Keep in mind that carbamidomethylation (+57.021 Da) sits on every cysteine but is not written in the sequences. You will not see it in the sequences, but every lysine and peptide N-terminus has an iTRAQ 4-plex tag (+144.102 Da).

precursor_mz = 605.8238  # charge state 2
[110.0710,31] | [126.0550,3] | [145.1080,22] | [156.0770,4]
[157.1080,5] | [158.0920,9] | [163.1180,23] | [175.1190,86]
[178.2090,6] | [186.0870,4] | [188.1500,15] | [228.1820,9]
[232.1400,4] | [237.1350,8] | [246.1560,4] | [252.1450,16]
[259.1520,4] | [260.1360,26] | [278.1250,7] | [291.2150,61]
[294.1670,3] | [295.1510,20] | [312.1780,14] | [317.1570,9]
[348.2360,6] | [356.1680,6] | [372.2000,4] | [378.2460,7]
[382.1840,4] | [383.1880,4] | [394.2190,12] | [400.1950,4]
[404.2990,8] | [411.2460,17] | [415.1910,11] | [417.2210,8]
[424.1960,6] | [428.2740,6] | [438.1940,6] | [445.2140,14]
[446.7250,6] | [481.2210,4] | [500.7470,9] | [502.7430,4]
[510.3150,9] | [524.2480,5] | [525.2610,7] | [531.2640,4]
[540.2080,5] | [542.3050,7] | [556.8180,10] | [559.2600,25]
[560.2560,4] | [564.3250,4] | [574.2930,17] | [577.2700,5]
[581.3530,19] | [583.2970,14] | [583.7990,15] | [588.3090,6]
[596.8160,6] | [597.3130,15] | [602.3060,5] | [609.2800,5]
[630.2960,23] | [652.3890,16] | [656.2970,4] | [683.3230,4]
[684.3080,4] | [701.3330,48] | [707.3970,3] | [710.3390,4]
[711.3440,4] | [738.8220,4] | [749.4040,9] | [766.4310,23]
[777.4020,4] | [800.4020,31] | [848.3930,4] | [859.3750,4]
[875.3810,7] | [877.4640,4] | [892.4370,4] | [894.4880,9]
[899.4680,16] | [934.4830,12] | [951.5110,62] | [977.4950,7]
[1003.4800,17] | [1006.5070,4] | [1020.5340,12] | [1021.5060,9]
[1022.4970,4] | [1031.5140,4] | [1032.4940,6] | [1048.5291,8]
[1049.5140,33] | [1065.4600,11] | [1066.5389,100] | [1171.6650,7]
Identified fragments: 175.1190 is y(1) +R; 312.1780 is y(2) +H; 411.2460 is y(3) +V; 510.3150 is y(4) +V; 581.3530 is y(5) +A; 652.3890 is y(6) +A; 766.4310 is y(7) +N; 894.4880 is y(8) +Q; 951.5110 is y(9) +G; 260.1360 is b(1) +N[Deamidated]; 317.1570 is b(2) +G; 445.2140 is b(3) +Q; 559.2600 is b(4) +N; 630.2960 is b(5) +A; 701.3330 is b(6) +A; 800.4020 is b(7) +V; 899.4680 is b(8) +V; 157.1080 is y(1)-H2O; 158.0920 is y(1)-NH3; 294.1670 is y(2)-H2O; 295.1510 is y(2)-NH3; 394.2190 is y(3)-NH3; 564.3250 is y(5)-NH3; 749.4040 is y(7)-NH3; 877.4640 is y(8)-NH3; 934.4830 is y(9)-NH3; 683.3230 is b(6)-H2O; 684.3080 is b(6)-NH3; 232.1400 is a(1); 417.2210 is a(3); 531.2640 is a(4); 596.8160 is prec-H2O(2+); 597.3130 is prec-NH3(2+); 186.0870 is internal-GQ; 237.1350 is internal-VH; 110.0710 is H immonium; 145.1080 is tag ion
Candidate: N[Deamidated]GQNAAVVHR
Confidence: 0.99
Modified residues: deamidation on N1
Chemical formula: C47[13C]3H83N18[15N]O16
Calculated mass: 1209.6336 Da
Error: -0.5 ppm
Cleavages seen: 9 of 9
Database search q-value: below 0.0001
Protein match: Torsin-1A-interacting protein 1 (Tor1aip1, Q921T2)
Taxon: Mus musculus
Neutral mass: 1209.633 Da
Residues whose order the peaks leave open: none

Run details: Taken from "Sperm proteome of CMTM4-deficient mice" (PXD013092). In terms of species, the sample is from Mus musculus. Enzymatic digestion was performed using trypsin. Spectrometer: Q Exactive.